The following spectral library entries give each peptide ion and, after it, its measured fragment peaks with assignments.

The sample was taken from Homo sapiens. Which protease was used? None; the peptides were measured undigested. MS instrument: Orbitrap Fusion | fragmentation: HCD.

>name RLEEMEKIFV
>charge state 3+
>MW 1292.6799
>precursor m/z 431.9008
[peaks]
#1 (528.278 999) [b4]
#2 (588.809 835) [b9 2+]
#3 (120.081 640) [F immonium]
#4 (129.102 479)
#5 (399.235 433) [b3]
#6 (118.086 405) [y1]
#7 (788.361 402) [b6]
#8 (515.274 400) [b8 2+]
#9 (574.811 398)
#10 (635.377 380) [y5]
#11 (500.284 326) [a4]
#12 (506.269 264) [b8-H2O 2+]
#13 (104.053 256) [M immonium]
#14 (659.319 245) [b5]
#15 (916.455 235) [b7]
#16 (805.387 208)
#17 (270.193 199) [b2]
#18 (240.134 189) [internal EK-H2O]
#19 (102.055 188) [E immonium]
#20 (532.266 174)
#21 (225.171 171)
#22 (265.155 170) [y2]
#23 (760.366 154) [a6]
#24 (371.238 142) [a3]
#25 (506.334 134) [y4]
#26 (579.803 128) [b9-H2O 2+]
#27 (766.416 104) [y6]
#28 (631.323 94) [a5]
#29 (242.198 88) [a2]
#30 (523.261 77)
#31 (231.149 74)
#32 (511.252 68) [b4-NH3]
#33 (157.108 68)
#34 (565.806 66)
#35 (483.257 65)
#36 (382.209 64) [b3-NH3]
#37 (383.712 62) [y6 2+]
#38 (353.219 59)
#39 (258.145 58) [internal EK]
#40 (389.255 57) [internal KIF]
#41 (112.087 56) [R-NH3 immonium]
#42 (233.165 56) [internal IF-CO]
#43 (253.166 54) [b2-NH3]
#44 (617.366 53) [y5-H2O]
#45 (502.271 51) [internal MEKI]
#46 (497.264 50)
#47 (770.352 50) [b6-H2O]
#48 (518.298 48) [internal EKIF]
#49 (183.149 44)
#50 (130.050 44)
#51 (535.299 44)
#52 (553.310 43)
#53 (354.214 42)
#54 (261.160 42) [internal IF]
#55 (510.266 42) [b4-H2O]
#56 (898.445 40) [b7-H2O]
#57 (787.377 40)
#58 (222.124 38)
#59 (649.338 38)
#60 (743.342 36)
#61 (335.208 35)
#62 (613.307 34)
#63 (173.128 34)
#64 (1063.522 33)
#65 (363.203 32)
#66 (458.732 32) [b7 2+]
#67 (662.388 31)
#68 (241.082 31)
#69 (211.144 30)
#70 (771.344 30)
#71 (570.798 30)
#72 (899.435 30) [b7-NH3]
#73 (361.260 29)
#74 (405.213 29)
#75 (381.225 29) [b3-H2O]
#76 (415.254 28)
#77 (186.128 28)
#78 (224.176 28)
#79 (188.143 27)
#80 (261.090 25) [internal EM]
#81 (103.054 24)
#82 (573.340 23)
#83 (233.096 22) [internal EM-CO]
#84 (387.203 22)
#85 (397.245 22)
#86 (641.308 22) [b5-H2O]
#87 (378.239 22) [y3]
#88 (614.301 22)
#89 (210.160 21)
#90 (742.351 20)
#91 (173.481 19)
#92 (197.165 19)
#93 (415.900 18)
#94 (492.271 18)
#95 (642.296 18) [b5-NH3]
#96 (372.233 18)
#97 (595.294 17)
#98 (140.082 17)
#99 (266.150 16)
#100 (472.292 16)
$$$$
Confidence: 0.99